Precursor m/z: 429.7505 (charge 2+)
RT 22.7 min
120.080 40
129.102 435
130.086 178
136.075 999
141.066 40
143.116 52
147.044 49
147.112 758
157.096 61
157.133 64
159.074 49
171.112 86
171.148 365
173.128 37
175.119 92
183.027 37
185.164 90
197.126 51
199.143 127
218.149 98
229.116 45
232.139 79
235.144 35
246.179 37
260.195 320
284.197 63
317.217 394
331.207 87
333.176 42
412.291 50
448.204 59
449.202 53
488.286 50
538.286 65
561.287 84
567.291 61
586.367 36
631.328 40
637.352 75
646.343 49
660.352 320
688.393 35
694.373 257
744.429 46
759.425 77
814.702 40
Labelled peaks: 147.112 y1 +K, 218.149 y2 +A, 333.176 y3 +D, 448.204 y4 +D, 561.287 y5 +L, 660.352 y6 +V, 759.425 y7 +V, 199.143 b2 +VV, 129.102 y1-H2O, 130.086 y1-NH3, 694.373 b7-H2O, 171.148 a2
Candidate: VVVLDDAK
Confidence in the match: firm
Formula: C38H67N9O13
Matched intensity: 45%
Backbone bonds with an ion: 7 of 7
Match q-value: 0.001
Taxon: Caenorhabditis elegans

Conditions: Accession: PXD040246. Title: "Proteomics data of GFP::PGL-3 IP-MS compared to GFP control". The sample was taken from Caenorhabditis elegans. Experimental condition: material: embryos; treatment: heat stress (26 °C); extract: GFP-Trap immunoprecipitation. The peptides result from digestion with trypsin. Peptides were fragmented with HCD and the spectra were recorded on Orbitrap Exploris 480.